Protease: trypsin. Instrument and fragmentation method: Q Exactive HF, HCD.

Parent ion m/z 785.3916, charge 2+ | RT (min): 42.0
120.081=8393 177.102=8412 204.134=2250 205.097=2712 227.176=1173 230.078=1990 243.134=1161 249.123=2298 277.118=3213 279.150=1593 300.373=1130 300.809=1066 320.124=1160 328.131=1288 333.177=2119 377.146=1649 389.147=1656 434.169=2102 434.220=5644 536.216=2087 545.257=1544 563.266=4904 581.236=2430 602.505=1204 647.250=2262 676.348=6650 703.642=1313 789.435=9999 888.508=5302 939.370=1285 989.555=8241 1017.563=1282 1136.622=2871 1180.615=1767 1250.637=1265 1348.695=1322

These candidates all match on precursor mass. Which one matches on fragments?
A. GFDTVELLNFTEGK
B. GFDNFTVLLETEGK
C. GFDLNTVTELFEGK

Result: B, GFDNFTVLLETEGK. Looking at matched b and y ions, we get 5 for A, 13 for B and 4 for C.

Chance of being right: 0.99
Peak identities:
204.134 y2
333.177 y3
434.220 y4
563.266 y5
676.348 y6
789.435 y7
888.508 y8
989.555 y9
1136.622 y10
205.097 b2
320.124 b3
434.169 b4
581.236 b5
545.257 y5-H2O
177.102 a2
227.176 internal LL
230.078 internal DN
243.134 internal LE
249.123 internal FT
377.146 internal FDN
120.081 imm F